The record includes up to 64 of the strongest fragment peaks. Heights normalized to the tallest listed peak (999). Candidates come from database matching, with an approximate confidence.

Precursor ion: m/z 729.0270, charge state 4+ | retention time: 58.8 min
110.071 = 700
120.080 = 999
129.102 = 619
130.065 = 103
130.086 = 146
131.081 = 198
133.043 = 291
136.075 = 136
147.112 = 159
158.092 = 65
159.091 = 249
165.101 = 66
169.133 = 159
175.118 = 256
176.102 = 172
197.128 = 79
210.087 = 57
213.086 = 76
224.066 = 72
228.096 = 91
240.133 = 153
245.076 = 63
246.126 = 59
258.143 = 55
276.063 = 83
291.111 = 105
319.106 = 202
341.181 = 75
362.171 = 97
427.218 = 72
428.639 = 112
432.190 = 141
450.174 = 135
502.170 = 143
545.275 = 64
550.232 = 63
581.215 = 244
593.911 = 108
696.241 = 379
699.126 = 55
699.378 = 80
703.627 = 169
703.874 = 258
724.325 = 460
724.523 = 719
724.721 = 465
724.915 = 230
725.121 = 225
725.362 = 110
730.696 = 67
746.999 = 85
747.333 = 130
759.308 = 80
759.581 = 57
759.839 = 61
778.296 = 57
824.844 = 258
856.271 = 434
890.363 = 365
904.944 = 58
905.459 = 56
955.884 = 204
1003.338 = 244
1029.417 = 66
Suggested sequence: (+57.02)-TC(+57.02)IIC(+57.02)GQPHHEEEMMFC(+57.02)DMC(+57.02)DR
Confidence in the match: 0.80
Lower-ranked matches: -
Observed mass: 2912.079 Da
Ion assignments:
110.071 = 700 imm H
120.080 = 999 imm F
129.102 = 619 ?
130.065 = 103 ?
130.086 = 146 ?
131.081 = 198 a1+
133.043 = 291 imm C(cam)
136.075 = 136 ?
147.112 = 159 ?
158.092 = 65 y1-NH3+
159.091 = 249 ?
165.101 = 66 ?
169.133 = 159 ?
175.118 = 256 y1+
176.102 = 172 ?
197.128 = 79 ?
210.087 = 57 ?
213.086 = 76 ?
224.066 = 72 ?
228.096 = 91 ?
240.133 = 153 ?
245.076 = 63 ?
246.126 = 59 ?
258.143 = 55 ?
276.063 = 83 int. C(+57.02)D
291.111 = 105 y4++
319.106 = 202 b2+
341.181 = 75 ?
362.171 = 97 ?
427.218 = 72 ?
428.639 = 112 y6++
432.190 = 141 b3+
450.174 = 135 y3+
502.170 = 143 y7++
545.275 = 64 b4+
550.232 = 63 b13+++
581.215 = 244 y4+
593.911 = 108 b14+++
696.241 = 379 y5+
699.126 = 55 ?
699.378 = 80 ?
703.627 = 169 ?
703.874 = 258 ?
724.325 = 460 ?
724.523 = 719 parent-H2O++++
724.721 = 465 ?
724.915 = 230 ?
725.121 = 225 ?
725.362 = 110 ?
730.696 = 67 ?
746.999 = 85 ?
747.333 = 130 ?
759.308 = 80 int. PHHEEE
759.581 = 57 ?
759.839 = 61 ?
778.296 = 57 b18+++
824.844 = 258 b13++
856.271 = 434 y6+
890.363 = 365 b14++
904.944 = 58 ?
905.459 = 56 ?
955.884 = 204 b15++
1003.338 = 244 y7+
1029.417 = 66 b16++

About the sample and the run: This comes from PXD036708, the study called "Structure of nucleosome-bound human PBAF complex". The sample was taken from Homo sapiens. The digest was prepared with trypsin. The spectra come from Q Exactive, and fragmentation was by HCD.